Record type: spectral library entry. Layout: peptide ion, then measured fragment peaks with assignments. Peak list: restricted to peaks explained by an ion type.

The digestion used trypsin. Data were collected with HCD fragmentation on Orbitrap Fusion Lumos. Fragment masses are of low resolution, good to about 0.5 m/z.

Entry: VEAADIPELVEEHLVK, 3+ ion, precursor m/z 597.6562
201.1	49	a_2
229.1	37	b_2
300.1	12	b_3
359.2	15	y_3
371.3	11	b_4
468.3	12	b_5-H2O or y_12-H2O 3+
484.1	12	y_8 2+
496.3	12	y_4
653.7	12	y_11 2+
754.4	14	y_6
853.5	18	y_7
966.6	22	y_8
967.6	15	y_8 iso1
1095.7	19	y_9
1096.7	12	y_9 iso1
1192.7	100	y_10
1193.8	55	y_10 iso1
Confidence: 0.99

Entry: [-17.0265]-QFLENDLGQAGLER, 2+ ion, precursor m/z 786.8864
175.1	15	y_1
344.2	10	a_3
372.1	20	b_3
474.4	37	y_4
528.3	15	y_5-NH3
545.3	28	y_5
673.3	18	y_6
713.4	13	b_6-NH3 or y_7-NH3
730.4	100	y_7
731.4	25	y_7 iso1
843.5	29	y_8
844.6	17	y_8 iso1
958.5	29	y_9
959.7	11	y_9 iso1
1055.6	11	y_10-NH3
1072.6	29	y_10
1073.6	15	y_10 iso1
1201.6	15	y_11
Confidence: 0.99

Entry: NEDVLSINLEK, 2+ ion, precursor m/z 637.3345
216.2	41	a_2
226.2	22	b_2-H2O
244.1	68	b_2
276.2	10	y_2
341.2	7	b_3-H2O
342.1	16	b_3-NH3
359.2	68	b_3
360.2	14	b_3 iso1
389.3	14	y_3
430.2	10	a_4
441.2	7	b_4-NH3
458.3	19	b_4
503.4	35	y_4
504.3	10	y_4 iso1
616.5	21	y_5
703.5	95	y_6
704.4	37	y_6 iso1
816.6	100	y_7
817.5	50	y_7 iso1
915.6	39	y_8
916.6	20	y_8 iso1
1030.7	79	y_9
1031.6	47	y_9 iso1
Confidence: 0.99

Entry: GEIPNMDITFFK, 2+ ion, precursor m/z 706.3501
187.1	25	b_2
294.3	10	y_2
300.2	6	b_3
441.3	10	y_3
542.3	19	y_4
543.3	6	y_4 iso1
557.0	96	y_9 2+
613.5	6	y_10 2+
655.4	15	y_5
656.4	5	y_5 iso1
770.5	18	y_6
901.5	27	y_7
902.5	11	y_7 iso1
998.6	4	y_8-NH3
1015.5	32	y_8
1016.6	15	y_8 iso1
1112.6	100	y_9
1113.6	47	y_9 iso1
Confidence: 0.99